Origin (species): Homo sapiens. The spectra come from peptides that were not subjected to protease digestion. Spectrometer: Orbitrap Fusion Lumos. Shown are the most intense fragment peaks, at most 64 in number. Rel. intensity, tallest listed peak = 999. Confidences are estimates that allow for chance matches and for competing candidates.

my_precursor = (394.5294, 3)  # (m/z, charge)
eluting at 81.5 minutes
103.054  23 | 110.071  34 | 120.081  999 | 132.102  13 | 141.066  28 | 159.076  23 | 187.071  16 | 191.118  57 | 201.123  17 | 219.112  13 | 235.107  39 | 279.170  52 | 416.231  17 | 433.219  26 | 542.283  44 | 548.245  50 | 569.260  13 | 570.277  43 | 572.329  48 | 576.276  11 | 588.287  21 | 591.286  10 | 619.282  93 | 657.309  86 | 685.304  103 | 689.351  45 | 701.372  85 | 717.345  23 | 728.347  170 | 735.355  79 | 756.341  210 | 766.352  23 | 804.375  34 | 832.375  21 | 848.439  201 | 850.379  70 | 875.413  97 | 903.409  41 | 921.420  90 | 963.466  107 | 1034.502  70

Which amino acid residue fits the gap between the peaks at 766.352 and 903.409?
The spacing comes out at 137.057. That corresponds to histidine (H), residue mass 137.059.

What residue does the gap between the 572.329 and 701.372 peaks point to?
The gap equals 129.043 and corresponds to glutamate (E), which has a residue mass of 129.043.

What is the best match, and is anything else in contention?
FADFERHFL, near certain

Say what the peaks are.
| m/z | ion |
|---|---|
| 110.071 | imm. H |
| 120.081 | imm. F |
| 132.102 | y1 |
| 159.076 | int. AD-CO |
| 187.071 | int. AD |
| 191.118 | a2 |
| 219.112 | b2 |
| 279.170 | y2 |
| 416.231 | y3 |
| 433.219 | int. FER |
| 548.245 | int. DFER |
| 570.277 | int. FERH |
| 572.329 | y4 |
| 591.286 | parent^2 |
| 701.372 | y5 |
| 766.352 | b6 |
| 848.439 | y6 |
| 875.413 | a7 |
| 903.409 | b7 |
| 963.466 | y7 |
| 1034.502 | y8 |

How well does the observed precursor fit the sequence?
Using the theoretical m/z of 394.5295, one obtains an error of -0.1 ppm.

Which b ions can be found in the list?
b2, b6 and b7.

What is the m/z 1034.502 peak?
m/z: 1034.502 | Ion: y8 | Description: the last 8 residues (ADFERHFL), charge 1+